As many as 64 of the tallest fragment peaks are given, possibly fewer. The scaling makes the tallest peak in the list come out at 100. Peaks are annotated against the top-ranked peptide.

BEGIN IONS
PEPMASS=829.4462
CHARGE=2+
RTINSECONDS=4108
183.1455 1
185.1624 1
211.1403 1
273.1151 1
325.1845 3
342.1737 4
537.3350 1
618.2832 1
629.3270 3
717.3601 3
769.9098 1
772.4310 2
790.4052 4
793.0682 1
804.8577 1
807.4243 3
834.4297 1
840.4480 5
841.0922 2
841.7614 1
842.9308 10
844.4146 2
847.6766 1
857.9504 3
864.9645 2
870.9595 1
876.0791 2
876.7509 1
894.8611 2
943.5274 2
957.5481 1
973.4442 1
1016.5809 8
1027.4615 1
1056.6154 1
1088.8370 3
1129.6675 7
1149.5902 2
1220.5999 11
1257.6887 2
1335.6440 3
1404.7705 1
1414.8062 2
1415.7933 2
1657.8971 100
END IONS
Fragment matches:
717.36: y6
943.53: y8
1056.62: y9
1257.69: y11
1404.77: y12
1657.90: parent
Candidate sequences:
1) GPVFSNLILADEINR	0.90
PTMs: none
Molecular formula: C74H120N20O23
Calculated monoisotopic mass: 1656.8835 Da
Backbone bonds with an ion: 5 of 14
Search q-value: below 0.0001
Precursor neutral mass: 1656.878 Da
Order taken from the database: G1-V3, S5-N6, A10-R15

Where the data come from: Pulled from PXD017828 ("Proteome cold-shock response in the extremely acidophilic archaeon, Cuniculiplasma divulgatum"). Species sampled: Cuniculiplasma divulgatum. Sample conditions: strain: S5 (JCM 30642T); material: cells; medium: modified DSMZ medium 88. The digest was prepared with trypsin.